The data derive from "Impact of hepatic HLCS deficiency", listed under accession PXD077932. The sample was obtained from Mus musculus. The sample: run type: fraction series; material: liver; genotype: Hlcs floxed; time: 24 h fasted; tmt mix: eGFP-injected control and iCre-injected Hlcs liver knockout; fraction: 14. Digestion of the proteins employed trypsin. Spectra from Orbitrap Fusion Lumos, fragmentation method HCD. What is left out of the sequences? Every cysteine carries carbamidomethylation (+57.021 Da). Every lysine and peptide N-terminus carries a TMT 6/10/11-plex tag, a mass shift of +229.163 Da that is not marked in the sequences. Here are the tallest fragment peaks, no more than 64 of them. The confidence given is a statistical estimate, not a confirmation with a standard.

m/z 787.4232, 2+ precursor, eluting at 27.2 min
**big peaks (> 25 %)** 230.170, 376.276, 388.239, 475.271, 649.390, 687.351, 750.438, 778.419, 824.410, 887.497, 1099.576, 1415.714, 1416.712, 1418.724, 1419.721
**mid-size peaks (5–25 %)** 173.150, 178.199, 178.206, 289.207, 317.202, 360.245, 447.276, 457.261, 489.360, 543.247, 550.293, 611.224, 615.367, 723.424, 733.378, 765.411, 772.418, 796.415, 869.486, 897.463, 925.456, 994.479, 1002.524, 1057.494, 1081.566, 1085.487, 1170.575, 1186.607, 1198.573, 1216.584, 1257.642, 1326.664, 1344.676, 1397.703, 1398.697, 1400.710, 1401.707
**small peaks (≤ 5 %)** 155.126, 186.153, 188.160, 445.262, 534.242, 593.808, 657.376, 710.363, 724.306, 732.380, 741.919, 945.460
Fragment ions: 687.351 = b5; 887.497 = y5; 230.170 = cleaved tag; 1099.576 = y7; 750.438 = y4; 475.271 = b3; 376.276 = y1; 649.390 = y3; 778.419 = prec-18^2+; 388.239 = b2; 824.410 = b6; 317.202 = b1; 447.276 = a3; 489.360 = y2; 1085.487 = b8; 1186.607 = y8; 1198.573 = b9; 796.415 = a6; 925.456 = b7; 360.245 = a2; 1170.575 = a9; 869.486 = y5-18; 550.293 = y7^2+; 1257.642 = y9; 1057.494 = a8; 543.247 = b8^2+; 1081.566 = y7-18; 897.463 = a7; 289.207 = a1; 1002.524 = y6; 611.224 = internal PDHTC; 457.261 = b3-18; 593.808 = y8^2+; 724.306 = internal PDHTCI; 534.242 = b8-18^2+
Call: SASPDHTCIK
P(correct): 0.99
Mods: only the fixed ones
Molecular formula: C61[13C]8H114N16[15N]2O21S
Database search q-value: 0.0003
Measured neutral mass: 1572.832 Da